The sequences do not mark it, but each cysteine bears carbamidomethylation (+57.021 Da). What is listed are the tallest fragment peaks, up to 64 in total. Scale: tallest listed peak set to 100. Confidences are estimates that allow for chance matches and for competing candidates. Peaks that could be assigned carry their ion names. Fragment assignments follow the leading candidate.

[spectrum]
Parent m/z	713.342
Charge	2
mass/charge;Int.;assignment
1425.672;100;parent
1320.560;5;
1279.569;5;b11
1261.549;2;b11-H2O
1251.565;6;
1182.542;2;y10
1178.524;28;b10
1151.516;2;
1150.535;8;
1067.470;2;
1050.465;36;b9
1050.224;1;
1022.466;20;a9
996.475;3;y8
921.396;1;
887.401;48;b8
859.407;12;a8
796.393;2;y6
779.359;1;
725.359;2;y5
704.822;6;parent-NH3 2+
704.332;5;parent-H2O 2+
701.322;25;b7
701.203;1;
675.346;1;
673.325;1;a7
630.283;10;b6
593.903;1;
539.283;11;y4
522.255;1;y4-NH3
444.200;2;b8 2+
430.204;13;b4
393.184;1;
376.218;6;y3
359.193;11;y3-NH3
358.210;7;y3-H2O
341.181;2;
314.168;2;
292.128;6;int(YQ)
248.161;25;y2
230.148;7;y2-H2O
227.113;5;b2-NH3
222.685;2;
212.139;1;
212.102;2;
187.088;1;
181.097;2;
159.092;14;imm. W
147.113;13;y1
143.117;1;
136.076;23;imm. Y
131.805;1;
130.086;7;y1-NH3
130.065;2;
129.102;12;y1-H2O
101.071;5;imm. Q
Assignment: SRADAEAWYQTK [99%]
Mods: none; Chemical formula: C62H92N18O21; Theoretical neutral mass: 1424.6684 Da; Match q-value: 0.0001; Neutral mass: 1424.669 Da; Order not shown by the fragments: S1-R2, A3-D4, A5-E6

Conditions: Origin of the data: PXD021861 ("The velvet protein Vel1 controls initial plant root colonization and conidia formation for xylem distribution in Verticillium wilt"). The sample comes from Verticillium dahliae JR2. Proteolysis: trypsin. The measurements were made on Q Exactive HF. Where isotope peaks gave a fragment's charge, it was converted to its singly charged m/z.